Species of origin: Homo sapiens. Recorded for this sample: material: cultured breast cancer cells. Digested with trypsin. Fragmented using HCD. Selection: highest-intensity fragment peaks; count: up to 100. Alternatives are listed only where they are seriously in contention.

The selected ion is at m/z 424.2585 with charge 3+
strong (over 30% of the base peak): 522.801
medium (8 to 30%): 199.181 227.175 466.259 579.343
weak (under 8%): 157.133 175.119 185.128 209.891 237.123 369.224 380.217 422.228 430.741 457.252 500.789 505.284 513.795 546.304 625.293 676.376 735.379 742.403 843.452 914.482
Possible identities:
- LLLATYARPPR (prob. 99%)
PTMs: none
Calculated mass: 1269.7557 Da
Error: -1.6 ppm
Matched intensity: 96%
Backbone bonds with an ion: 7 of 10
Organism: Homo sapiens
Observed mass: 1269.754 Da
Interpreted peaks:
ion	m/z
y9 2+	522.801
y10 2+	579.343
y8 2+	466.259
a2	199.181
b2	227.175
y7 2+	430.741
y3	369.224
LA internal	185.128
y1	175.119
y6-NH3	742.403
y7-NH3	843.452
y8-NH3	914.482
y9-H2O 2+	513.795
LA-CO internal	157.133
y8-H2O 2+	457.252
y7-NH3 2+	422.228
y6 2+	380.217